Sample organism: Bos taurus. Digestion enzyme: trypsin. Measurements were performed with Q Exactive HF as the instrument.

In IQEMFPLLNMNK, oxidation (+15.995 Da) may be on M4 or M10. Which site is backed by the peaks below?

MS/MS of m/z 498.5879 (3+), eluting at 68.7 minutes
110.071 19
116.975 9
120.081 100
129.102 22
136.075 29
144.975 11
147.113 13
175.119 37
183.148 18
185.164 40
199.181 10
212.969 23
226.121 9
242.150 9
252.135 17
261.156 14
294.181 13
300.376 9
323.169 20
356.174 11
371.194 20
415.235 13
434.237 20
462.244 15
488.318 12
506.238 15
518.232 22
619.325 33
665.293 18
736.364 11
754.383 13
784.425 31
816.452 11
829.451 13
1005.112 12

b4 at 518.232, y5 at 619.325 and b5 at 665.293 will fit M4 but will not fit M10. It sits on M4: IQEM[Oxidation]FPLLNMNK.

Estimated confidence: 0.99
Peaks accounted for:
| m/z | ion |
|---|---|
| 120.08 | immonium F |
| 129.10 | y1-H2O |
| 147.11 | y1 |
| 242.15 | b2 |
| 261.16 | y2 |
| 371.19 | b3 |
| 415.24 | y7++ |
| 506.24 | y4 |
| 518.23 | b4 |
| 619.33 | y5 |
| 665.29 | b5 |
| 829.45 | y7 |